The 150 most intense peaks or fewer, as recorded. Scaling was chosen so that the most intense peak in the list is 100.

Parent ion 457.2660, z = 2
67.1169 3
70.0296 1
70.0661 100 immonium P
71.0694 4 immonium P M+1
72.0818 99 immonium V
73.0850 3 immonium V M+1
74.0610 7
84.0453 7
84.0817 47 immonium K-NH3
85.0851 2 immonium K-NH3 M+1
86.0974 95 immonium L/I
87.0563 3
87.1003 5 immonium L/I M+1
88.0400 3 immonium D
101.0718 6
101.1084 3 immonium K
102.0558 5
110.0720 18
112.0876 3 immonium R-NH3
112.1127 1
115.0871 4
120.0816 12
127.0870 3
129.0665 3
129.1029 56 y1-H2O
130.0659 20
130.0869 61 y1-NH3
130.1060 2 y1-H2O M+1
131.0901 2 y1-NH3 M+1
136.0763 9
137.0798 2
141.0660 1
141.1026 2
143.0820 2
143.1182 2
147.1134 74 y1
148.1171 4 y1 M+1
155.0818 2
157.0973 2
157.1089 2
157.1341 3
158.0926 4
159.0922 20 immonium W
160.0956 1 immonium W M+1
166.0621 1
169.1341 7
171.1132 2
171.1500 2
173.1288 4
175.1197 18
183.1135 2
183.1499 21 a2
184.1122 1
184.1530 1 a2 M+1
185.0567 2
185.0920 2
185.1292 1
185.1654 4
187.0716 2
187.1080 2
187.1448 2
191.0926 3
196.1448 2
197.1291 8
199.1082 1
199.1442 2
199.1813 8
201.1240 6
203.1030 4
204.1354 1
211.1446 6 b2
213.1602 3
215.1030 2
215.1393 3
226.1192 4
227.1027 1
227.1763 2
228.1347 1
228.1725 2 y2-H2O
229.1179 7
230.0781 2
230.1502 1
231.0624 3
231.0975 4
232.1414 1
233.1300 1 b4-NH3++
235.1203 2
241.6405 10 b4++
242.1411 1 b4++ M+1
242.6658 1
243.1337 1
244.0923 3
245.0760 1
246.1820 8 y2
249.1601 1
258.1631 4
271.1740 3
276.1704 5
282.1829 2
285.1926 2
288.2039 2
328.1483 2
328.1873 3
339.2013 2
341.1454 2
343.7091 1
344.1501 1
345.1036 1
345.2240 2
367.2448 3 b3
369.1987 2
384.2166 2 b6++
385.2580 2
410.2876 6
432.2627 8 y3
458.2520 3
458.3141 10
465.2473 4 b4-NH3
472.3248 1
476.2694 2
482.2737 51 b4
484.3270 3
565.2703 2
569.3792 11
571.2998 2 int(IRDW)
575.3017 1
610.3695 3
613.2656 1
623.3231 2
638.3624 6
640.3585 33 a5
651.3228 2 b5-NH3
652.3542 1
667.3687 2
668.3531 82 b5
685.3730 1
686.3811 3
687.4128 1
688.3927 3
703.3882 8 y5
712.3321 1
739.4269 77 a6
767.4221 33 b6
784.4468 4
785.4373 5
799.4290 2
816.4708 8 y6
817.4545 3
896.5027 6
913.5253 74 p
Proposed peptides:
  PIRDWVK	0.98
Mods: none; Molecular formula: C43H68N12O10; Bond coverage: 6 of 6; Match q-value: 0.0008; Protein match: Isocitrate dehydrogenase [NADP] (icd2, A0ABY3ZAJ5); Residues: 463-469; Species: Streptomyces rimosus; Peptide ends: one end was not made by the enzyme

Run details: The material is from Streptomyces rimosus subsp. rimosus. Conditions of this sample: material: cells. The peptides come from proteins digested with trypsin. Spectra were acquired on Q Exactive HF. Where isotope peaks gave a fragment's charge, it was converted to its singly charged m/z.